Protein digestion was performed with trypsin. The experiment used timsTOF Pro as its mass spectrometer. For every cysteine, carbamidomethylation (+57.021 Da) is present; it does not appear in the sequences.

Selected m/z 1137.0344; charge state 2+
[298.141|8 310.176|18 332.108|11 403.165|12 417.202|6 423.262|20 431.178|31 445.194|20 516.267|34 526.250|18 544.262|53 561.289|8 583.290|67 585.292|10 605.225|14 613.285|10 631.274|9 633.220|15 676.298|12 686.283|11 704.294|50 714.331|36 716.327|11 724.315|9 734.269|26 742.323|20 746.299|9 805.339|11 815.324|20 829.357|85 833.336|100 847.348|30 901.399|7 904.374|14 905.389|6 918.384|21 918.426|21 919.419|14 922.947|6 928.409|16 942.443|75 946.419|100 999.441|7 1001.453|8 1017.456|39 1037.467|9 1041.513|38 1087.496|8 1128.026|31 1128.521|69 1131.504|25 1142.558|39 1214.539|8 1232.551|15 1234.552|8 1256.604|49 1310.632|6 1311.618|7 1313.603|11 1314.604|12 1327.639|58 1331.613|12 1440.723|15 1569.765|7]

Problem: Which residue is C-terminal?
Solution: It is lysine (K).

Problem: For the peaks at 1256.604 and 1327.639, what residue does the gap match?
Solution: Difference 71.035, in line with alanine (A) (residue mass 71.037).

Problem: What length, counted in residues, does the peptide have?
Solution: The peptide has 19 residues.

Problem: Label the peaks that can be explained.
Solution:
- b7, 833.336
- b8, 946.419
- y6, 829.357
- y7, 942.443
- parent-NH3++, 1128.521
- y4, 583.290
- y11, 1327.639
- b5, 544.262
- b6, 704.294
- y10, 1256.604
- y9, 1142.558
- b9, 1017.456
- y8, 1041.513
- y5, 714.331
- a5, 516.267
- parent-H2O++, 1128.026
- b4, 431.178
- b10, 1131.504
- a8, 918.426
- y3, 423.262
- internal-TDDL, 445.194
- b7-H2O, 815.324
- b5-H2O, 526.250
- y2, 310.176
- b8-H2O, 928.409
- b11, 1232.551
- y12, 1440.723
- b12, 1331.613
- a6, 676.298
- b12-H2O 13C, 1314.604
- internal-LCE, 403.165
- a7, 805.339
- b6-H2O, 686.283
- internal-TDD, 332.108
- b12-H2O, 1313.603
- b3-H2O, 298.141
- b11-H2O, 1214.539
- y18++, 1087.496
- b9-H2O, 999.441
- y13, 1569.765

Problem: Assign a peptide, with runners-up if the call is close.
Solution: VTDDLCEIANTVLDMCLYK
Match confidence: 99%
Other contenders: -